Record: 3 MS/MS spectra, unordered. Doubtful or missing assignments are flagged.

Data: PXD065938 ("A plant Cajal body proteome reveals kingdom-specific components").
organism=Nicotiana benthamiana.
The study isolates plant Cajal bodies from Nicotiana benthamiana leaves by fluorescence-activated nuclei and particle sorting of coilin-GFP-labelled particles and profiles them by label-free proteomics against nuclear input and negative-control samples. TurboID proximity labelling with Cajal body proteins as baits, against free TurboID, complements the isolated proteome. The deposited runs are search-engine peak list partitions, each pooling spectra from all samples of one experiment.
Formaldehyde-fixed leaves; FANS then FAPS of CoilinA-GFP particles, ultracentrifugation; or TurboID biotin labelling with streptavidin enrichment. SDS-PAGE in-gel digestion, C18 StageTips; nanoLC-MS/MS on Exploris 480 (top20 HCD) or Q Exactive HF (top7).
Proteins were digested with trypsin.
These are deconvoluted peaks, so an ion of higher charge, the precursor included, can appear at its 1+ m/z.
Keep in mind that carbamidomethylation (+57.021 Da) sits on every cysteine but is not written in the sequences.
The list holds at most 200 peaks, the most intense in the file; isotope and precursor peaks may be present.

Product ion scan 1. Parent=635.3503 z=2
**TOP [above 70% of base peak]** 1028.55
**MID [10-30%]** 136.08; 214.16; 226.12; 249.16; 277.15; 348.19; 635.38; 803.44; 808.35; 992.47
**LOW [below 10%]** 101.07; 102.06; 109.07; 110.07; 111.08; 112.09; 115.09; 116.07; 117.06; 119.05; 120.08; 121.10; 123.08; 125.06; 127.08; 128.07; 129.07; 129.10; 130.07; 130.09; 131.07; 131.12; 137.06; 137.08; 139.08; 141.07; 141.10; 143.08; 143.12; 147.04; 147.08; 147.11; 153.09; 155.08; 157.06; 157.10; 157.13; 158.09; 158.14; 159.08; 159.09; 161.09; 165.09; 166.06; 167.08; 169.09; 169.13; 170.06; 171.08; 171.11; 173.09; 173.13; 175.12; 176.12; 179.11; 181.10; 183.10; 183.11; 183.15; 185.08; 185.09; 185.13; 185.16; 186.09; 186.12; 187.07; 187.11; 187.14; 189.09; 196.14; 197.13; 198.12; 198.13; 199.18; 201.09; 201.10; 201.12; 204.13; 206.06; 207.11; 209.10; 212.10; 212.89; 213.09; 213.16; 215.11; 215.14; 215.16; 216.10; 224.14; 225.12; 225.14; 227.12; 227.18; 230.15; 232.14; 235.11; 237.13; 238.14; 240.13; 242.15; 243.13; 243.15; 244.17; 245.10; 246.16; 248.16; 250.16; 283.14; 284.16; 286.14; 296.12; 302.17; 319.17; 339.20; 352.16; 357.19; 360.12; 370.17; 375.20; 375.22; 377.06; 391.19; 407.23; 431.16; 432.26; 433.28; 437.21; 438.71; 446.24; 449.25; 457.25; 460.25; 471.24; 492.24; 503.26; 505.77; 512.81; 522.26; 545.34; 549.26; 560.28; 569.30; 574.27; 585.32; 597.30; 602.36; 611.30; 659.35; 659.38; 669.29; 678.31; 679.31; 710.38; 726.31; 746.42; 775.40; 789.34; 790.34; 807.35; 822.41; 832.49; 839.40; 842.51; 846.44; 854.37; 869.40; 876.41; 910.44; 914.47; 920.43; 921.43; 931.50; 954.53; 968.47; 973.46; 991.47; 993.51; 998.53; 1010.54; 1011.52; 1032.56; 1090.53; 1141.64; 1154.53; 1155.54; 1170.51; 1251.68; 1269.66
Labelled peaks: no assignments
Possible peptides: unidentified
Measured neutral mass: 1268.686 Da

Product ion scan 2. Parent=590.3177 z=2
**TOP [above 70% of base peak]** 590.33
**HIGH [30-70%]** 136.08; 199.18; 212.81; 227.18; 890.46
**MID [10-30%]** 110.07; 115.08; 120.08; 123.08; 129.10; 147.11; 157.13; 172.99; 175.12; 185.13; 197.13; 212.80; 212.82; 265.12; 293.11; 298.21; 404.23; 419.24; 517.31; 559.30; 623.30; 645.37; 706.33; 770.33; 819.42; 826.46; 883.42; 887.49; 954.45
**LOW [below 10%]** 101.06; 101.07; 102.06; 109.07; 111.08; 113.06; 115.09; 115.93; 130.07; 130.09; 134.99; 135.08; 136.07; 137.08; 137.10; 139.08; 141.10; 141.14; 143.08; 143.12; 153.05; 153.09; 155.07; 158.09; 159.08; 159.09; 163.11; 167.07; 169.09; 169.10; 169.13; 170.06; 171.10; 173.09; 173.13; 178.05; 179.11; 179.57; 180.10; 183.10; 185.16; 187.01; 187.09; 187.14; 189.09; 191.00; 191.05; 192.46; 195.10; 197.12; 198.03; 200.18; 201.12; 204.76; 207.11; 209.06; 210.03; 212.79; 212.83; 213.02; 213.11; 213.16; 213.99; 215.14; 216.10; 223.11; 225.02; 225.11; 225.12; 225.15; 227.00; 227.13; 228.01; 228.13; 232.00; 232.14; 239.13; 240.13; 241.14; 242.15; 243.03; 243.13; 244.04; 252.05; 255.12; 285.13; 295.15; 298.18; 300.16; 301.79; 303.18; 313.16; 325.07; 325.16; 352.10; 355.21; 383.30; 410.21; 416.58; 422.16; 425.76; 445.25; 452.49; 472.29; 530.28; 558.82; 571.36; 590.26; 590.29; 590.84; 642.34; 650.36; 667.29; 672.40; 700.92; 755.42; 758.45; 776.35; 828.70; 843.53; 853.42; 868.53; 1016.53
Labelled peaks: no assignments
Possible peptides: not identified
Measured neutral mass: 1178.621 Da

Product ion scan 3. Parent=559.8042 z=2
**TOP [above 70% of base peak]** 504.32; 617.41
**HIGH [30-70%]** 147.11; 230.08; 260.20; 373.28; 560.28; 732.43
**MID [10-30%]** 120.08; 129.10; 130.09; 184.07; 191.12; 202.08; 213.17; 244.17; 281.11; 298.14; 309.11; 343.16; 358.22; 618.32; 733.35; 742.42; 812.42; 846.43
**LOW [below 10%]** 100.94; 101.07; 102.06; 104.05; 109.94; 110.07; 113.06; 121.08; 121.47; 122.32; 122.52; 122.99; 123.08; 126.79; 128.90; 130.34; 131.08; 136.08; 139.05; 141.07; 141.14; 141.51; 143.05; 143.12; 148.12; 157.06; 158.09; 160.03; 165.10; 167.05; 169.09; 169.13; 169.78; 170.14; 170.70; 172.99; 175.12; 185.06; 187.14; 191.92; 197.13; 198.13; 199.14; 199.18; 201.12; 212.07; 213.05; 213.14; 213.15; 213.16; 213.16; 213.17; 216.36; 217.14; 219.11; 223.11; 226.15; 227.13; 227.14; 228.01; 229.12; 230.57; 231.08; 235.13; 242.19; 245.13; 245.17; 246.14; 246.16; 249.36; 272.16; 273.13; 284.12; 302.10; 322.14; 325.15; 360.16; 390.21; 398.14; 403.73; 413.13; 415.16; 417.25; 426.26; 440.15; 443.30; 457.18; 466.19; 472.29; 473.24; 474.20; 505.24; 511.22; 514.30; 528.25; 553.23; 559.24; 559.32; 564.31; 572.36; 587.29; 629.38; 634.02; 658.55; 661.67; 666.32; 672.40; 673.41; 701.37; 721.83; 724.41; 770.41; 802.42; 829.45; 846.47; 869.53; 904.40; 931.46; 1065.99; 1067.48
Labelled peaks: no assignments
Possible peptides: no reliable match
Measured neutral mass: 1117.594 Da